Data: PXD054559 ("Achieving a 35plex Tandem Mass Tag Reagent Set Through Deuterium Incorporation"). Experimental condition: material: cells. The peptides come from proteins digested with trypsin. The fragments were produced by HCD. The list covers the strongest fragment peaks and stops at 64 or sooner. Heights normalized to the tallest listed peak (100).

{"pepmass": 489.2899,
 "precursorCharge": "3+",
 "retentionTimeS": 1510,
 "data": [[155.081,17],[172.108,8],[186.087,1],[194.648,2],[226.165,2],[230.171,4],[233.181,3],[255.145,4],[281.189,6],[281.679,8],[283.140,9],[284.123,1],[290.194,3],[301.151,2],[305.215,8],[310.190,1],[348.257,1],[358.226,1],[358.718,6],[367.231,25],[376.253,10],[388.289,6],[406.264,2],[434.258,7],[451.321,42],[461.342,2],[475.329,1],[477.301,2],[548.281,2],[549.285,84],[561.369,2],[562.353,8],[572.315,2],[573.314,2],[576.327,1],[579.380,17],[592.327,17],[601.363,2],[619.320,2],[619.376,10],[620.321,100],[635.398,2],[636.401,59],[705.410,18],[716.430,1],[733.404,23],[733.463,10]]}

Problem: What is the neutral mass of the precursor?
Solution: Result 1464.848 Da; calc: (m/z − 1.00728) × 3.

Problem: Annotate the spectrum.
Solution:
- y1, 451.321
- y1²⁺, 226.165
- y2, 579.380
- y2²⁺, 290.194
- y3, 636.401
- y4²⁺, 367.231
- b1, 434.258
- b2, 549.285
- b3, 620.321
- b4, 733.404
- y2-H2O, 561.369
- y2-NH3, 562.353
- y2-NH3²⁺, 281.679
- y3-NH3, 619.376
- y3-NH3²⁺, 310.190
- y4-NH3, 716.430
- y4-NH3²⁺, 358.718
- a1, 406.264
- a3, 592.327
- a4, 705.410
- internal-PG, 155.081
- internal-GQ, 186.087
- internal-PGQ, 283.140
- intact tag, 305.215

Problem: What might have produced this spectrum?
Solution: (+304.21)-EDALPGQK(+304.21)
Conf.: 0.99

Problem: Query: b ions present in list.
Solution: b1, b2, b3 and b4.

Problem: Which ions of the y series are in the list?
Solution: y1, y2, y3 and y4.